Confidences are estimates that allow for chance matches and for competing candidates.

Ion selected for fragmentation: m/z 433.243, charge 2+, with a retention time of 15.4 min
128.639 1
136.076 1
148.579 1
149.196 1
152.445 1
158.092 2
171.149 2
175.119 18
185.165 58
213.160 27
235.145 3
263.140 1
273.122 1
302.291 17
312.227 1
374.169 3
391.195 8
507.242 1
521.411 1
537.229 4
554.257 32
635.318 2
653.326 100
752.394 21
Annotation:
175.119,y1 +R
554.257,y4 +ESY
653.326,y5 +V
213.160,b2 +VL
312.227,b3 +V
158.092,y1-NH3
537.229,y4-NH3
635.318,y5-H2O
185.165,a2
136.076,Imm-Y
Call: VLVESYR (strong, 85%)
Modified residues: none
Elemental formula: C39H64N10O12
Theoretical neutral mass: 864.4705 Da
Cleavages seen: 3 of 6
From protein: Nucleoredoxin (NXN, Q6DKJ4)
Protein positions: 214-220
Species: Homo sapiens
Measured neutral mass: 864.471 Da
Residues whose order the peaks leave open: V1-L2, E4-Y6

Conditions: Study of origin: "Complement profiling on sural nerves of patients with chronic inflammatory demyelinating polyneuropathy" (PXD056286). The sample analysed here came from Homo sapiens. The sample: material: sural nerve. Proteins were cut into peptides with trypsin. The instrument was Q Exactive HF, and the fragmentation method was HCD.